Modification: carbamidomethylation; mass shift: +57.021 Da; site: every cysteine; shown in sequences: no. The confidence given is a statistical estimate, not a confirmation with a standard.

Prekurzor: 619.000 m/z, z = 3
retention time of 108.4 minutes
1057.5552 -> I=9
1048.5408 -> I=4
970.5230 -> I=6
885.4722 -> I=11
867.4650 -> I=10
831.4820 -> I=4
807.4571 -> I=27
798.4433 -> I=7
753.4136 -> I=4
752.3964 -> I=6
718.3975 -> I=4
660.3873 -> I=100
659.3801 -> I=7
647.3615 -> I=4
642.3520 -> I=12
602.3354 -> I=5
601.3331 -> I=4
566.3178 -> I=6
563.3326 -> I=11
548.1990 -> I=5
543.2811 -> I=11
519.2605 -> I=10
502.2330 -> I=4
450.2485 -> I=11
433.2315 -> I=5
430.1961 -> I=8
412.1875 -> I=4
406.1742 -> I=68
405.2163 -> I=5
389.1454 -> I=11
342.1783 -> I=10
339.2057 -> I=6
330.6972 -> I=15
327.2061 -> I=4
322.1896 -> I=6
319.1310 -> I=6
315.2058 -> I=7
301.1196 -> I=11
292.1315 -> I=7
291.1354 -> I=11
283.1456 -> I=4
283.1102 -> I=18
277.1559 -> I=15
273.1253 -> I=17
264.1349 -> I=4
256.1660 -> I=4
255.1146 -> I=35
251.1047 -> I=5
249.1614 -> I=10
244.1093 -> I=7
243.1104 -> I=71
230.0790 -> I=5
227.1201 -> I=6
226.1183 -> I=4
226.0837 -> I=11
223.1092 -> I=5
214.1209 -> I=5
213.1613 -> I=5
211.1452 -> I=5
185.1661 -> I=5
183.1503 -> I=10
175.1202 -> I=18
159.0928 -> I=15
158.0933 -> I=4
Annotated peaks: 175.1202 is y1+ | 322.1896 is y2+ | 450.2485 is y3+ | 563.3326 is y4+ | 660.3873 is y5+ | 330.6972 is y5++ | 807.4571 is y6+ | 970.5230 is y7+ | 1057.5552 is y8+ | 430.1961 is b4+ | 543.2811 is b5+ | 642.3520 is b6+ | 798.4433 is b7+ | 885.4722 is b8+ | 1048.5408 is b9+ | 158.0933 is y1-NH3+ | 283.1456 is b3-H2O+ | 412.1875 is b4-H2O+ | 867.4650 is b8-H2O+ | 339.2057 is PIQ internal
Top candidate: DGKEIVK[+27.9949]SYFPIQFR
Estimated confidence: 90%
Mods: formylation on K7; Formula: C87H131N21O24; Monoisotopic mass: 1853.9676 Da; Share of listed intensity explained: 38%; Backbone bonds with an ion: 11 of 14; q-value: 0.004; Neutral mass: 1853.978 Da

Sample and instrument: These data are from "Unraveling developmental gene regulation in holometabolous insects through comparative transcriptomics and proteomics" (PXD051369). The sample material stems from Bombyx mori. Recorded for this sample: material: whole animal; time: egg, freshly laid (white); stage: egg. The sample was digested using trypsin. Note that the data were acquired on Orbitrap Exploris 480 with HCD fragmentation.